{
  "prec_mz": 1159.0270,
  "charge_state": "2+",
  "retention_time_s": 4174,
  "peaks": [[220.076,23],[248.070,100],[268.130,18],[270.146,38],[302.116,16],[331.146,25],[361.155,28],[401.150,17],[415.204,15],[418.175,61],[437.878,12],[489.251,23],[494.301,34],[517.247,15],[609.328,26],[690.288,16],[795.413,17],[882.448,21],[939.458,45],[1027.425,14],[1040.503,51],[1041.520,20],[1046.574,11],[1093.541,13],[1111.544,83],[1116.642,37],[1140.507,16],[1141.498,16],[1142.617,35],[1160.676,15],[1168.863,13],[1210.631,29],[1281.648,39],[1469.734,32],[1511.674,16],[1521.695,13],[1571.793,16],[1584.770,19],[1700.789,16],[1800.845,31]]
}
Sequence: SC[Carbamidomethyl]LGVTDDGMAVATGSWDSFLK
ID confidence: 0.99
Formula: C99H153N25O35S2 | Calculated monoisotopic mass: 2316.0402 Da | Mass error: -0.3 ppm | Intensity explained: 67%
Labelled peaks:
y4 494.301
y5 609.328
y6 795.413
y7 882.448
y8 939.458
y9 1040.503
y10 1111.544
y11 1210.631
y12 1281.648
y14 1469.734
y15 1584.770
y17 1800.845
b2 248.070
b3 361.155
b4 418.175
b5 517.247
y10-H2O 1093.541
a2 220.076
a5 489.251
internal WD 302.116
internal C[Carbamidomethyl]LG 331.146

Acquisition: The sample under study is from Homo sapiens. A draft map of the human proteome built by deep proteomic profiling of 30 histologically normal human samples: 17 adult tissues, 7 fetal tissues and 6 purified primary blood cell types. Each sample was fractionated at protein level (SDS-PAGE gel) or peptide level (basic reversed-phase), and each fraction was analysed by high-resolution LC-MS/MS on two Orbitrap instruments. Sample conditions: clinical group: histologically normal; time: adult; material: monocytes; extract: basic reversed-phase peptide fractionation; method: basic reversed-phase fractionation, LTQ Orbitrap Elite; fraction: 22. The fragmentation method was HCD.